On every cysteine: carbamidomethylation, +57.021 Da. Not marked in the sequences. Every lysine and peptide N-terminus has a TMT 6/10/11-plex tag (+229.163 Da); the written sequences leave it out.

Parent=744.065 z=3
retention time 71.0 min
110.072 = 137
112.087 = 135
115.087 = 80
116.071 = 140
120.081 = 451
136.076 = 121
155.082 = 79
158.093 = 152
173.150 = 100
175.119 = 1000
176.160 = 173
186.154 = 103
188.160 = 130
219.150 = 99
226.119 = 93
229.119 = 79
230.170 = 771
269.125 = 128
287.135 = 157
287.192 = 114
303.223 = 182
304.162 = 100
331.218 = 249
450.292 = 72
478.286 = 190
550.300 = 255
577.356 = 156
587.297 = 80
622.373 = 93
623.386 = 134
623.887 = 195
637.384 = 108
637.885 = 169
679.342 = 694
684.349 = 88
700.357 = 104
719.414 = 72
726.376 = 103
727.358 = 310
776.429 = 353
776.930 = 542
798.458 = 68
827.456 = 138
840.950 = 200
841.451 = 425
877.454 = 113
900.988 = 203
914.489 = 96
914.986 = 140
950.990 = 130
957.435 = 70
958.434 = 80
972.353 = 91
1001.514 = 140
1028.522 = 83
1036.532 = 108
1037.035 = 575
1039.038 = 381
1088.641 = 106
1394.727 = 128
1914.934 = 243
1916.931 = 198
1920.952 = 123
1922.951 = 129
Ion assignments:
175.119  y1
230.170  whole tag
679.342  y5
776.930  b9²⁺ isotope
120.081  imm(F)
776.429  b9²⁺
550.300  y4
331.218  b1
840.950  b10²⁺
478.286  b2
303.223  a1
637.885  b7²⁺ isotope
287.135  y2-NH3
577.356  b3
158.093  y1-NH3
914.986  b11²⁺ isotope
112.087  imm(R-NH3)
136.076  imm(Y)
637.384  b7²⁺
304.162  y2
914.489  b11²⁺
958.434  y7 isotope
450.292  a2
957.435  y7
Possible peptides:
- TFVED(-h2o)KIYDEFVER | moderate, 80%
- TFVE(-h2o)DKIYDEFVER | very low, 10%
- other | very low, 10%
These differ only in where the modification sits.

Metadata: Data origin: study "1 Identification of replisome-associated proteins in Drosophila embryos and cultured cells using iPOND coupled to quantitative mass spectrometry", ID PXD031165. The sample under study is from Drosophila melanogaster. Conditions of this sample: extract: iPOND streptavidin pull-down of EdU-labelled nascent chromatin; multiplexed conditions: EdU pulse and thymidine chase replicates. Proteolytic enzyme: trypsin. MS2 fragmentation method: HCD.